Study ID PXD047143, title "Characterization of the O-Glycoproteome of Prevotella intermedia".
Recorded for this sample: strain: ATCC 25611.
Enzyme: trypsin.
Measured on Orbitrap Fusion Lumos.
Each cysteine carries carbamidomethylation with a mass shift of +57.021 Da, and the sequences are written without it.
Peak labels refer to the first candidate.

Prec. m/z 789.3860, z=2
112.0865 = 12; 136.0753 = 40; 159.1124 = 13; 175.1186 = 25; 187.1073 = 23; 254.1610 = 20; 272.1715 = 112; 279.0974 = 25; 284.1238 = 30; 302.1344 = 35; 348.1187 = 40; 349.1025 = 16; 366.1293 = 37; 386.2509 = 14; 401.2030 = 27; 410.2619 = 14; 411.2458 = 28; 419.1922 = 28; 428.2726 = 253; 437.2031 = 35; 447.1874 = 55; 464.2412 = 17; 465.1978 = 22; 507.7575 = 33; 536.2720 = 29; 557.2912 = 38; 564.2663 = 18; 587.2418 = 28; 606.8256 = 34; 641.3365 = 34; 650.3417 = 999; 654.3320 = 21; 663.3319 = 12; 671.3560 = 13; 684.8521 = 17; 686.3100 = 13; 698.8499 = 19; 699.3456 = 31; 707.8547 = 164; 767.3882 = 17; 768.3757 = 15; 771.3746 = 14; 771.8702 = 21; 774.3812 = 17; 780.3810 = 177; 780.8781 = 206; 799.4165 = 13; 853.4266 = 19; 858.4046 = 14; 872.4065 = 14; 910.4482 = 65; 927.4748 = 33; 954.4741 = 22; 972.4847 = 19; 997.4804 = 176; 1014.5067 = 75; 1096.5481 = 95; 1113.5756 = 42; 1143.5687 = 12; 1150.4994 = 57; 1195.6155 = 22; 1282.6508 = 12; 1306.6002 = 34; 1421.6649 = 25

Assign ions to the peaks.
y1 +R at 175.1186, y2 +P at 272.1715, y3 +R at 428.2726, y5 +QD at 671.3560, y6 +Q at 799.4165, y8 +GA at 927.4748, y8^2 at 464.2412, y9 +S at 1014.5067, y9^2 at 507.7575, y10 +V at 1113.5756, y10^2 at 557.2912, y11^2 +V at 606.8256, y12^2 +S at 650.3417, y13^2 +N(deam) at 707.8547, b2 +YN(deam) at 279.0974, b3 +S at 366.1293, b4 +V at 465.1978, b5 +V at 564.2663, b11 at 1150.4994, b12 +R at 1306.6002, y2-H2O at 254.1610, y3-H2O at 410.2619, y3-NH3 at 411.2458, y5-NH3 at 654.3320, y7-NH3 at 853.4266, y8-NH3 at 910.4482, y9-NH3 at 997.4804, y10-NH3 at 1096.5481, y11-NH3 at 1195.6155, y12-NH3 at 1282.6508, y12-H2O^2 at 641.3365, y13-H2O^2 at 698.8499, y13-NH3^2 at 699.3456, b3-H2O at 348.1187, b3-NH3 at 349.1025, b4-H2O at 447.1874, a4 at 437.2031, a5 at 536.2720, parent-H2O^2 at 780.3810, parent-NH3^2 at 780.8781, int(SV-CO) at 159.1124, int(SV) at 187.1073, int(N(deam)SV-H2O) at 284.1238, int(N(deam)SV) at 302.1344, int(N(deam)SVV) at 401.2030, immonium R-NH3 at 112.0865, immonium Y at 136.0753

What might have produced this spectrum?
YN(deam)SVVSGAQQDRPR
Posterior probability: 99%

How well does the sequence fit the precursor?
-1.2 ppm, based on a calculated m/z of 789.3870.

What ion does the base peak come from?
Assignment for m/z 650.3417: y12^2, i.e. the last 12 residues (SVVSGAQQDRPR), charge 2+.

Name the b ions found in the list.
b2, b3, b4, b5, b11 and b12.

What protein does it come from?
Metalloendopeptidase PepO (CLI71_04170, A0A0S3UJX5), residues 327 to 340 (other genes whose proteins hold it: 7).